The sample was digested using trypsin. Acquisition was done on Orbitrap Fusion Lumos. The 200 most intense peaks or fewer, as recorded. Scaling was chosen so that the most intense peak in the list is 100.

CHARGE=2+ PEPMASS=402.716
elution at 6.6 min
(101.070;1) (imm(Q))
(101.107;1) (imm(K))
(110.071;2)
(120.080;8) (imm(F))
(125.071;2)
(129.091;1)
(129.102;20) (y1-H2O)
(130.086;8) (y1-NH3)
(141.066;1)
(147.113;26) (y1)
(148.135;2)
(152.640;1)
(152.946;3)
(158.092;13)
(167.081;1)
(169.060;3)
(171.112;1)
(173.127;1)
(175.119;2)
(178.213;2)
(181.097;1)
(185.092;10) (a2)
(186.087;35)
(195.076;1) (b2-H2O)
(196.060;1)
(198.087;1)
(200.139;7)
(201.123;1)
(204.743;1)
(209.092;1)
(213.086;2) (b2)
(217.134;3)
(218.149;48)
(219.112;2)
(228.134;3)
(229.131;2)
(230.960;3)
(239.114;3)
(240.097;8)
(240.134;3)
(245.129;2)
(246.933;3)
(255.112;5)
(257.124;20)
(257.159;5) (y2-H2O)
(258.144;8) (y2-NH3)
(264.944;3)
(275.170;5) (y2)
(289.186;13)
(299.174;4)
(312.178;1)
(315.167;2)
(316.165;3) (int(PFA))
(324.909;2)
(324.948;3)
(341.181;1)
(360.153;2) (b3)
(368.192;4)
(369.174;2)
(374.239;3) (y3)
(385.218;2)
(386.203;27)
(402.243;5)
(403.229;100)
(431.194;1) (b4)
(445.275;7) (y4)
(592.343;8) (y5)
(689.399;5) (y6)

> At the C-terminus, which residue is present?
Residue: lysine (K).

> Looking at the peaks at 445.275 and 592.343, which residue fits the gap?
Gap: 147.068 | Match: phenylalanine (F) | Residue mass: 147.068

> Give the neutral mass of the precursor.
With 1.00728 as the proton mass, (m/z − 1.00728) × 2 = 803.417 Da.

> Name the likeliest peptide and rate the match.
DPFAVQK
Assignment confidence: 99%
Could also be: nothing close

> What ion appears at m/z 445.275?
The peak at m/z 445.275 belongs to y4, i.e. the last 4 residues (AVQK), charge 1+.